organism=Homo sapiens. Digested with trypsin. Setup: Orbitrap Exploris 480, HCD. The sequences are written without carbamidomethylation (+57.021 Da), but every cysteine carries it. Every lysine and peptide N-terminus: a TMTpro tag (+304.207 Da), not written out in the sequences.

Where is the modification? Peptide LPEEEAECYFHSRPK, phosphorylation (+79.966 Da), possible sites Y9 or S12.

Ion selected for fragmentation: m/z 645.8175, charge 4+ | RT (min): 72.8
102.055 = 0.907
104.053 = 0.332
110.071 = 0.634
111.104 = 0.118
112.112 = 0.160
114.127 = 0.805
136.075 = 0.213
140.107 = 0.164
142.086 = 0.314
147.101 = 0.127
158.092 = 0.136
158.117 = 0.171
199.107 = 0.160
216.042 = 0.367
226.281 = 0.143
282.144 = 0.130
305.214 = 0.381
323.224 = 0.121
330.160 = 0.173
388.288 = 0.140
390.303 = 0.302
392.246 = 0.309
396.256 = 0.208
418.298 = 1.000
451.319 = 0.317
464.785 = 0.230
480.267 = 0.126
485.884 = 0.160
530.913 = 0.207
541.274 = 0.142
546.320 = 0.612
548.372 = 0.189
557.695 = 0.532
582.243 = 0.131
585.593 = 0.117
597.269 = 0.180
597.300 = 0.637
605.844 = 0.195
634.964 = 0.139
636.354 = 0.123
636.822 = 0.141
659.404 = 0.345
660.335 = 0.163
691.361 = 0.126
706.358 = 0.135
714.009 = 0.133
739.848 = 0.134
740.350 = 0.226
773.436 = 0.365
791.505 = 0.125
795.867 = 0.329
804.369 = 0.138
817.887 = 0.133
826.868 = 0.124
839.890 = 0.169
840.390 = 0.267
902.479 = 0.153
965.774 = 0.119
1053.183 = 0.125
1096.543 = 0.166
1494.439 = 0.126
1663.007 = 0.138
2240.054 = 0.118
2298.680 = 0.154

So it is Y9: LPEEEAECY(+79.97)FHSRPK. There is a fit between y4++ at 396.256, y5++ at 464.785 and y4+ at 791.505 and Y9, and none between y4++ at 396.256, y5++ at 464.785 and y4+ at 791.505 and S12.

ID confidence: very high
Explained peaks:
* 451.319 = y1+
* 548.372 = y2+
* 791.505 = y4+
* 396.256 = y4++
* 464.785 = y5++
* 739.848 = y8++
* 804.369 = y9++
* 839.890 = y10++
* 418.298 = b1+
* 773.436 = b4+
* 902.479 = b5+
* 390.303 = a1+
* 102.055 = Imm-E
* 110.071 = Imm-H
* 136.075 = Imm-Y
* 216.042 = Imm-Y(ph)
* 305.214 = cleaved tag
* 740.350 = y8++ M+1
* 840.390 = y10++ M+1